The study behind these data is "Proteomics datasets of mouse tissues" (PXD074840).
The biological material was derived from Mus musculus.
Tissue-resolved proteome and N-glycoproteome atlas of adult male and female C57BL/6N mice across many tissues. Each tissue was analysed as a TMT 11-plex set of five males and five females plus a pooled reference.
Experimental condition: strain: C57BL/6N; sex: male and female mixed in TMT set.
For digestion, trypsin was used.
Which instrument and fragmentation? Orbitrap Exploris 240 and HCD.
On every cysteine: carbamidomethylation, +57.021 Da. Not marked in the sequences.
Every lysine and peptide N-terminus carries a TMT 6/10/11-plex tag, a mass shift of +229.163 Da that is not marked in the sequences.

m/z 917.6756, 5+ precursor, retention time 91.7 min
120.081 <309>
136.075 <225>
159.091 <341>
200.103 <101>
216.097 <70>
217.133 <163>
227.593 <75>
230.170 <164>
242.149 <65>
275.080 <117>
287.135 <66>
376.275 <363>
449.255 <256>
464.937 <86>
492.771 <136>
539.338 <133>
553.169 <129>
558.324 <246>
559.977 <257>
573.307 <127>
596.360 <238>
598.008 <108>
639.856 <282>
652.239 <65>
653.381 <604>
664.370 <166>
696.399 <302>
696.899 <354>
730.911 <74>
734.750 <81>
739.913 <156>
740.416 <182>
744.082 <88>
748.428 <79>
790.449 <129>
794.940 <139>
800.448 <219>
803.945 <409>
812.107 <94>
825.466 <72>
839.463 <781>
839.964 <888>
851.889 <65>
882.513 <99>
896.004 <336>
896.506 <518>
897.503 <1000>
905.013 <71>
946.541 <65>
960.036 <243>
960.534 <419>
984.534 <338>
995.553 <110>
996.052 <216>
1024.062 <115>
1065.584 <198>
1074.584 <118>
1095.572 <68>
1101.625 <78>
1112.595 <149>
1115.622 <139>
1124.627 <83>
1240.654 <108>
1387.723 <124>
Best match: DLDKANYLSQALQAGTVWINCYDVFGAQSPFGGYK
Confidence: high, 99%
PTMs: only the fixed ones | Formula: C201[13C]12H318N47[15N]3O60S | Mass error: +0.3 ppm | Backbone bonds with an ion: 22 of 34 | Protein: Aldehyde dehydrogenase, mitochondrial (Aldh2, P47738) | Position in protein: 454-488 | Organism: Mus musculus | Precursor neutral mass: 4583.342 Da | Order not shown by the fragments: D1-D3, K4-N6, V17-V24, G26-A27
Annotated peaks:
- Imm-F, 120.081
- Imm-Y, 136.075
- Imm-W, 159.091
- QA internal, 200.103
- SQ internal, 216.097
- cleaved tag, 230.170
- LQ internal, 242.149
- NC internal, 275.080
- SQA internal, 287.135
- y1, 376.275
- y6^2+, 449.255
- y7^2+, 492.771
- y2, 539.338
- NCYD internal, 553.169
- b6^2+, 558.324
- b3, 573.307
- y3, 596.360
- b7^2+, 639.856
- y4, 653.381
- b8^2+, 696.399
- b8^2+ isotope, 696.899
- b9-18^2+, 730.911
- b9^2+, 739.913
- b9^2+ isotope, 740.416
- b10-18^2+, 794.940
- y5, 800.448
- b10^2+, 803.945
- b11^2+, 839.463
- b11^2+ isotope, 839.964
- b12^2+, 896.004
- b12^2+ isotope, 896.506
- y6, 897.503
- b13^2+, 960.036
- b13^2+ isotope, 960.534
- y7, 984.534
- b14^2+, 995.553
- b14^2+ isotope, 996.052
- b15^2+, 1024.062
- b16-18^2+, 1065.584
- b16^2+, 1074.584
- y8-17, 1095.572
- y8, 1112.595
- y10, 1240.654
- y11, 1387.723